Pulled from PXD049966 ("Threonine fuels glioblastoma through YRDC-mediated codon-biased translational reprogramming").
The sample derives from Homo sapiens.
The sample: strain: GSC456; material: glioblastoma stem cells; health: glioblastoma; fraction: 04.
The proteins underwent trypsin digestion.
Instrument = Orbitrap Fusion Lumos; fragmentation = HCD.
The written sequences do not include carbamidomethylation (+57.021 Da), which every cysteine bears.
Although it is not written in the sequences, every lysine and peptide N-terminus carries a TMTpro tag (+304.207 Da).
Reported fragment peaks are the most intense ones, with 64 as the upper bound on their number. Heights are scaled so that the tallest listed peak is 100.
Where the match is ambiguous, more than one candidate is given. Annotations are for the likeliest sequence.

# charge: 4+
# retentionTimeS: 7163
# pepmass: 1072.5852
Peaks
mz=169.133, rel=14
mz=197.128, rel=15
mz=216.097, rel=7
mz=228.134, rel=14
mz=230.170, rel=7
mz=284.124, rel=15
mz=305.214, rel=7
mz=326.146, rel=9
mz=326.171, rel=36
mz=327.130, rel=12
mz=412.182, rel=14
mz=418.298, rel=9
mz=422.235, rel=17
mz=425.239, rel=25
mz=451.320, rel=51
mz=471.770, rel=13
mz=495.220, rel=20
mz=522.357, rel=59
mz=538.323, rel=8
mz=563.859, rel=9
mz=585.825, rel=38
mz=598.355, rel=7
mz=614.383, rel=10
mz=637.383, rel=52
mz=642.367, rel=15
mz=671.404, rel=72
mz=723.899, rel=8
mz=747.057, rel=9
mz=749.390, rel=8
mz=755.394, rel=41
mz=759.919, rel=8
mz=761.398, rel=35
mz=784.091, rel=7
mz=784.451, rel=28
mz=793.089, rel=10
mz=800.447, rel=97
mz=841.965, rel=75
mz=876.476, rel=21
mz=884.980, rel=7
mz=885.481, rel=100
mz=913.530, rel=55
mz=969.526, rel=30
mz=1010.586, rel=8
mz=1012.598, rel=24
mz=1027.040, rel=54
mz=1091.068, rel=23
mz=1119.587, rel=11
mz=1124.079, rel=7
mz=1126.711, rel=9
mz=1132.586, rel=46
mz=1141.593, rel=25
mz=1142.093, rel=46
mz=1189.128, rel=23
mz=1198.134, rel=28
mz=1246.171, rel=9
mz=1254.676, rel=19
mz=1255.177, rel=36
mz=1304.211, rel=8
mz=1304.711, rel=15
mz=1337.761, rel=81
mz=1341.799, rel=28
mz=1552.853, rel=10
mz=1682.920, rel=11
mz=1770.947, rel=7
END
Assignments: {"y1": 451.320, "y2": 522.357, "y3": 637.383, "y4": 800.447, "y5": 913.530, "y6": 1012.598, "y9": 1337.761, "y11": 1552.853, "b1": 418.298, "b4": 1126.711, "b4(2+)": 563.859, "b5(2+)": 614.383, "b6": 1341.799, "b6(2+)": 671.404, "b8(2+)": 784.451, "b9": 1682.920, "b9(2+)": 841.965, "b10(2+)": 885.481, "b12(2+)": 969.526, "b13(2+)": 1027.040, "b14(2+)": 1091.068, "b15(2+)": 1141.593, "b16(2+)": 1198.134, "b17(2+)": 1254.676, "b18(2+)": 1304.211, "b10-18(2+)": 876.476, "b15-18(2+)": 1132.586, "b16-18(2+)": 1189.128, "b17-17(2+)": 1246.171, "internal PV-28": 169.133, "internal PV": 197.128, "internal TN": 216.097, "internal VQ": 228.134, "internal PAD": 284.124, "internal PVE": 326.171, "internal PADQ": 412.182, "internal PVEV": 425.239, "internal PVEVI": 538.323, "cleaved tag": 305.214, "b15(2+) 13C": 1142.093, "b17(2+) 13C": 1255.177, "b18(2+) 13C": 1304.711}
Proposed peptide: IKFETNPEDSPADQTLIVQSQPVEVIYDAK
Chance of being right: 99%
Next best: none in contention
PTMs: only the fixed ones; Molecular formula: C174[13C]21H311N39[15N]6O61; Theoretical neutral mass: 4286.3144 Da; Error: -0.6 ppm; Bonds covered: 22 of 29; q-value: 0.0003; Protein match: Intermembrane lipid transfer protein VPS13C (VPS13C, Q709C8); Position in protein: 610-639; Stretches of unproven order: K2-E4, P7-E8, P11-A12, S20-Q21, P22-E24